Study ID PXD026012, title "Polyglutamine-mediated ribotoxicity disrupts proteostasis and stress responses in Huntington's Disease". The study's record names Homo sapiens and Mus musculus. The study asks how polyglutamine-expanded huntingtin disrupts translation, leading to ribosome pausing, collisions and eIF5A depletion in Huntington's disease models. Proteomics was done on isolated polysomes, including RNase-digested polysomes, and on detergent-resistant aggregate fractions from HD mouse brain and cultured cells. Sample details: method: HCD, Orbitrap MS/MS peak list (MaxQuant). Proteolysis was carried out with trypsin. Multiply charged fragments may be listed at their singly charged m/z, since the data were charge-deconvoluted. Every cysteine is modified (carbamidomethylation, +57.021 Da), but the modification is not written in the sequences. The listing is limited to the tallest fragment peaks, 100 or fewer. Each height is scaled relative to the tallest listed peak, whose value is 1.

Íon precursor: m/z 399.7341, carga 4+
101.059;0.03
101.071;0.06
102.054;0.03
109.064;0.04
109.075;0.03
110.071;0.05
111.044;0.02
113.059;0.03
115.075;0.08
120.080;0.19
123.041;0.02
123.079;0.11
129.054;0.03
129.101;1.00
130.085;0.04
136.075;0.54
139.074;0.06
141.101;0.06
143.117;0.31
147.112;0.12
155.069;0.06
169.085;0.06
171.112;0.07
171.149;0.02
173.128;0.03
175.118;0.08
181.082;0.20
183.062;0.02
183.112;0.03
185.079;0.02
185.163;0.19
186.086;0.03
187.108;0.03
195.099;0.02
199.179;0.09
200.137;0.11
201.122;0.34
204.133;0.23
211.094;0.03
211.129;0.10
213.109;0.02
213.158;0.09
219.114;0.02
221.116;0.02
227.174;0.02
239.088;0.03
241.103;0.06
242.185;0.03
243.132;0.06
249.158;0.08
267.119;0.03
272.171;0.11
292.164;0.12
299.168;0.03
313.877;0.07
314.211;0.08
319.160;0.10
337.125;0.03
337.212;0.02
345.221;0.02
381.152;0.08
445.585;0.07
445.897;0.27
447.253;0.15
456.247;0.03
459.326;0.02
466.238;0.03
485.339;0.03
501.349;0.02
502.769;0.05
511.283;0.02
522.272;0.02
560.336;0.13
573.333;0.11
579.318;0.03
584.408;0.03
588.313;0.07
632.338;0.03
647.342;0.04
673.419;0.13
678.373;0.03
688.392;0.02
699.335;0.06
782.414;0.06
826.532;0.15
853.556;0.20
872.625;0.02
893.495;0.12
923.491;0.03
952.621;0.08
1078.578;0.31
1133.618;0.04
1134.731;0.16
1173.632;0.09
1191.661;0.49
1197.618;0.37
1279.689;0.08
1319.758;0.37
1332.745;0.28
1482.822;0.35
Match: IYKIGQGYLIKDGK, 0.99
Modifications: none; Theoretical neutral mass: 1594.9083 Da; Matched intensity: 42%; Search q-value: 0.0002
Ion assignments: 101.071 is imm(Q); 129.101 is y1-H2O+; 130.085 is y1-NH3+; 136.075 is imm(Y); 147.112 is y1+; 187.108 is y2-NH3+; 204.133 is y2+; 249.158 is a2+; 299.168 is internal IGQ; 319.160 is y3+; 337.212 is y6++; 447.253 is y4+; 502.769 is y9-NH3++; 511.283 is y9++; 560.336 is y5+; 673.419 is y6+; 893.495 is y8+; 923.491 is b8+; 1078.578 is y10+; 1191.661 is y11+; 1319.758 is y12+; 1482.822 is y13+